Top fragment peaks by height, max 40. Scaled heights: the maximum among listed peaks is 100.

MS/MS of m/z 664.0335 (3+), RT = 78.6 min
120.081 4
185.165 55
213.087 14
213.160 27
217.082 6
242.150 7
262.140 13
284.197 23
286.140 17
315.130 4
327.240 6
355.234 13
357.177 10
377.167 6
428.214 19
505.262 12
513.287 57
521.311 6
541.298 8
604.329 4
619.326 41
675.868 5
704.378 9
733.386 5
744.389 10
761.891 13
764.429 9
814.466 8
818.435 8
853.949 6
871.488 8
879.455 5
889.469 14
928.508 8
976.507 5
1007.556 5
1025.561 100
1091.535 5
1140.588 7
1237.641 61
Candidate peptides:
  LVAAIDGLPDPGGPLVKDDK (prob. 0.99)
Molecular formula: C89H148N22O29; Calculated monoisotopic mass: 1989.0783 Da; Explained intensity: 87%; Backbone bonds with an ion: 16 of 19; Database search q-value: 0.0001; Organism: Pisum sativum; Neutral mass: 1989.079 Da; Order not fixed by the main ion series: L1-V2, P14-L15, D19-K20
Ion assignments:
y2 +DK: 262.140
y3 +D: 377.167
y4 +K: 505.262
y5 +V: 604.329
y7 +PL: 814.466
y8 +G: 871.488
y9 +G: 928.508
y10 +P: 1025.561
y10++: 513.287
y11 +D: 1140.588
y12 +P: 1237.641
y12++: 619.326
y13++ +L: 675.868
y14++ +G: 704.378
y15++ +D: 761.891
y16++ +I: 818.435
y17++ +A: 853.949
y18++ +A: 889.469
b2 +LV: 213.160
b3 +A: 284.197
b4 +A: 355.234
y10-H2O: 1007.556
a2: 185.165
a4: 327.240
int PD: 213.087
int VAA: 242.150
int IDG: 286.140
int AIDG: 357.177
int PGGPLV: 521.311

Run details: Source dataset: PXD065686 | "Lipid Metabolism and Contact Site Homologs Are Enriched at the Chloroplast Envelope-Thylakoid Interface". Taxon: Lathyrus oleraceus. Recorded for this sample: material: chloroplast membrane fraction; extract: sucrose gradient membrane fraction, in-gel tryptic digest. Protease used: trypsin. The instrument used was Orbitrap Eclipse.